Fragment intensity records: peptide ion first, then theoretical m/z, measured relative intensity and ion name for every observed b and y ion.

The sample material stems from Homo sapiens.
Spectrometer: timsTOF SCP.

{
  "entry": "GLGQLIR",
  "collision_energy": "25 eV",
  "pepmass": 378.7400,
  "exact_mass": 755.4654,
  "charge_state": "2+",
  "mz_values": [586.367, 401.287, 529.346, 699.451, 288.203],
  "intensity_values": [100, 75, 30, 26, 20],
  "assignment": ["y5", "y3", "y4", "y6", "y2"]
}

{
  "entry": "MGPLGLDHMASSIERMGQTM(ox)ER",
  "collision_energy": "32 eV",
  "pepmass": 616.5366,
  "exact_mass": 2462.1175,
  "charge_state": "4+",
  "mz_values": [411.202, 677.316, 947.914, 512.737, 399.206, 286.122, 821.871, 340.655, 756.351, 720.832, 890.400, 599.273, 633.800, 304.162, 577.258, 892.418, 456.228, 569.312, 451.197, 512.241, 684.339, 720.336, 737.325],
  "intensity_values": [100, 99, 85, 69, 68, 65, 65, 64, 60, 53, 47, 46, 46, 42, 42, 40, 31, 28, 27, 25, 20, 8, 7],
  "assignment": ["b8^2", "y11^2", "y16^2", "y8^2", "b4", "b3", "y14^2", "y5^2", "y13^2", "y12^2", "y15^2", "b12^2", "y10^2", "y2", "y9^2", "b17^2", "b5", "b6", "y3", "b10^2", "b7", "b14^2", "y6"]
}

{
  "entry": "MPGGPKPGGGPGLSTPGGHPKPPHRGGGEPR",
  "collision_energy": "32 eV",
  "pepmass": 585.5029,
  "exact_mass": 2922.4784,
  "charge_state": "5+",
  "mz_values": [642.850, 768.401, 646.327, 272.172, 595.803, 816.927, 990.483, 836.408, 552.287, 594.323, 711.379, 458.236, 867.451, 530.276],
  "intensity_values": [100, 72, 68, 66, 65, 64, 57, 56, 42, 41, 39, 32, 23, 18],
  "assignment": ["y12^2", "y15^2", "b15^2", "y2", "b14^2", "y16^2", "b12", "b10", "b13^2", "y11^2", "y13^2", "y4", "y17^2", "y10^2"]
}

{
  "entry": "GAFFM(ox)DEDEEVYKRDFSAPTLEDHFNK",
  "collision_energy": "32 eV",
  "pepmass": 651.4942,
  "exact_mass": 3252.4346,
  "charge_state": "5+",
  "mz_values": [550.772, 984.484, 261.156, 685.265, 408.224, 276.134, 545.283, 814.308, 902.437, 660.310, 789.353, 423.203, 1003.484],
  "intensity_values": [100, 74, 69, 64, 50, 50, 47, 45, 45, 42, 41, 39, 22],
  "assignment": ["y9^2", "y16^2", "y2", "b6", "y3", "b3", "y4", "b7", "y7", "y5", "y6", "b4", "y8"]
}

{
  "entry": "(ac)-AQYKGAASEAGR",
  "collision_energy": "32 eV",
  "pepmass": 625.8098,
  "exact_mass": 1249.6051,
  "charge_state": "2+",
  "mz_values": [718.348, 590.293, 661.326, 661.330, 242.114, 590.289, 519.252, 948.442, 1009.506, 732.367, 432.220, 303.178, 846.443, 405.177, 232.140, 1076.501, 533.272],
  "intensity_values": [100, 91, 72, 55, 43, 38, 38, 32, 29, 26, 25, 23, 23, 21, 14, 14, 11],
  "assignment": ["y8", "b5", "y7", "b6", "b2", "y6", "y5", "b9", "y10", "b7", "y4", "y3", "y9", "b3", "y2", "b11", "b4"]
}

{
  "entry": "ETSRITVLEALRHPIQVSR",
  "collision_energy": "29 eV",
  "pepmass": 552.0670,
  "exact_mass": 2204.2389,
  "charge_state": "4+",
  "mz_values": [489.278, 653.373, 496.791, 553.333, 709.915, 350.211, 474.231, 688.362, 361.219, 344.685, 602.362, 802.449, 685.394, 394.219, 759.449, 588.852, 787.431, 900.515, 699.415, 607.343, 515.282, 1100.595, 262.151, 836.474, 753.923, 587.315],
  "intensity_values": [100, 63, 52, 41, 40, 39, 38, 37, 35, 34, 30, 30, 29, 28, 27, 23, 23, 22, 21, 18, 17, 17, 16, 12, 12, 6],
  "assignment": ["y4", "y11^2", "y8^2", "y9^2", "y12^2", "y6^2", "b4", "b6", "y3", "b6^2", "y5", "b14^2", "b12^2", "b7^2", "y13^2", "y10^2", "b7", "b8", "y6", "b11^2", "b9^2", "b10", "y2", "y7", "b13^2", "b5"]
}

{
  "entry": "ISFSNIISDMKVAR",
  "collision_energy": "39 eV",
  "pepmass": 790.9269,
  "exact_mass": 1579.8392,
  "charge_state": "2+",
  "mz_values": [549.267, 662.351, 719.387, 345.224, 246.156, 806.419, 919.503, 862.467, 1032.587, 348.192, 435.224, 1146.630, 1380.730, 1233.662, 775.435, 604.360, 473.319],
  "intensity_values": [100, 96, 77, 53, 53, 51, 41, 36, 35, 34, 32, 27, 26, 22, 20, 16, 14],
  "assignment": ["b5", "b6", "y6", "y3", "y2", "y7", "y8", "b8", "y9", "b3", "b4", "y10", "y12", "y11", "b7", "y5", "y4"]
}

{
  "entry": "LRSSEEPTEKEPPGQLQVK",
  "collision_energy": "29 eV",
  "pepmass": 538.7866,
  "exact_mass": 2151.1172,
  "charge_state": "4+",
  "mz_values": [433.758, 672.404, 400.201, 573.299, 270.192, 725.899, 702.342, 643.815, 866.509, 626.848, 357.224, 487.324, 562.327, 1003.513, 900.442, 615.382, 444.257, 995.552, 769.457],
  "intensity_values": [100, 81, 74, 70, 68, 67, 59, 55, 49, 47, 43, 39, 38, 36, 35, 31, 24, 23, 8],
  "assignment": ["y8^2", "y6", "b7^2", "b5", "b2", "y13^2", "b6", "b11^2", "y8", "y11^2", "b3", "y4", "y10^2", "b18^2", "b8", "y5", "b4", "y9", "y7"]
}